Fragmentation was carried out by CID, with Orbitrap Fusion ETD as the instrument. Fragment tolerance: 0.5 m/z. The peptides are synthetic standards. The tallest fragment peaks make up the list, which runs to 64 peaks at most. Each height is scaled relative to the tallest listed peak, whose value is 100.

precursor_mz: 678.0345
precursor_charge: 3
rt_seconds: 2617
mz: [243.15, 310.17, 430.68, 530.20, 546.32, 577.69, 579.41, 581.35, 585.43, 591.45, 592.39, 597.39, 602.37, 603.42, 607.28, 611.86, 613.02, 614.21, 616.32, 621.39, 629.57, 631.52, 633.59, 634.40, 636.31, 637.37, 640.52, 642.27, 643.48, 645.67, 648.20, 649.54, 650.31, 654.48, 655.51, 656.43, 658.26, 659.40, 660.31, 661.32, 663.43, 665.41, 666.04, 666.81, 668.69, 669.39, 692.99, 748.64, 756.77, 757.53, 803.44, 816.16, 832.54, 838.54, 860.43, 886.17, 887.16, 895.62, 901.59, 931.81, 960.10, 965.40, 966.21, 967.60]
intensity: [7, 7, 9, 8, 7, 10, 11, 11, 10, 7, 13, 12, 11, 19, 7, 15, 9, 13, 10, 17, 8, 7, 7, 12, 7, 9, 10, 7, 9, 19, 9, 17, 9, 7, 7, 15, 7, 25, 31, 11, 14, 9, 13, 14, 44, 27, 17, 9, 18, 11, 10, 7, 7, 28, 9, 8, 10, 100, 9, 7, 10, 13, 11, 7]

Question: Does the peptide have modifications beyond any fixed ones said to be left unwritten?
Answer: No reportable modification.

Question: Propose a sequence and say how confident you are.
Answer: LENYQNLLALGPPLHKPD
Match confidence: almost certain, 99%

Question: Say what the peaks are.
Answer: 243.15: b2, 530.20: b9^2+, 579.41: y11^2+, 640.52: y17^3+, 648.20: b5, 692.99: y13^2+, 803.44: y7, 838.54: y15^2+, 860.43: y8, 895.62: y16^2+, 901.59: b16^2+, 960.10: y17^2+

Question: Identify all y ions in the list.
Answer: y7, y8, y11, y13, y15, y16 and y17.

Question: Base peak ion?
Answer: The ion y16^2+ gives the peak at m/z 895.62; it corresponds to the last 16 residues (NYQNLLALGPPLHKPD), charge 2+.

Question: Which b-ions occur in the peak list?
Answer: b2, b5, b9 and b16.